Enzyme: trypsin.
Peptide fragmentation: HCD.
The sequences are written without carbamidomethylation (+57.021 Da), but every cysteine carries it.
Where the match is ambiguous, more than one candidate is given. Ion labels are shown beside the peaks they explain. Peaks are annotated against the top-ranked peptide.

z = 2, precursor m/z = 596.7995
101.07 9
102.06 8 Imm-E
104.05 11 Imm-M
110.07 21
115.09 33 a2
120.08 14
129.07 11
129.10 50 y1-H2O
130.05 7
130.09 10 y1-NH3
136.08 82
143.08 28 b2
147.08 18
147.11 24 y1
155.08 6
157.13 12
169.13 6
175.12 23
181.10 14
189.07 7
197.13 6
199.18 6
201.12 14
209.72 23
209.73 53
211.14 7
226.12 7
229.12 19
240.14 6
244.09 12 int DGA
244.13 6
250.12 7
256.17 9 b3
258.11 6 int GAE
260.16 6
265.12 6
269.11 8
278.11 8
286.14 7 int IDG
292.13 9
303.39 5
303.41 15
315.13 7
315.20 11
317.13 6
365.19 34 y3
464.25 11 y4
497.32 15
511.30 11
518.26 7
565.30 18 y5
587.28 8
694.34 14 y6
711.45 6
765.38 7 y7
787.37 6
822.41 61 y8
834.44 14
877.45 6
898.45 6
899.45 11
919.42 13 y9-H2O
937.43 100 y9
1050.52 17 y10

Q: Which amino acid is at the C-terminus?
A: Lysine, K.

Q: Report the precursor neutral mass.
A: By the relation M = (m/z − 1.00728) × 2, M is 1191.584 Da.

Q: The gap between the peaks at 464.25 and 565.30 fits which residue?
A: They sit 101.05 apart, and that matches threonine (T) (residue mass 101.05).

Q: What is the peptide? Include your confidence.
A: AAIDGAETVSMK
Est. probability: 99%

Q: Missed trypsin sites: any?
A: None present.

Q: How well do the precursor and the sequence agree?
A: Calculation gives m/z 596.7975, hence an error of +3.3 ppm.

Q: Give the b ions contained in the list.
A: b2 and b3.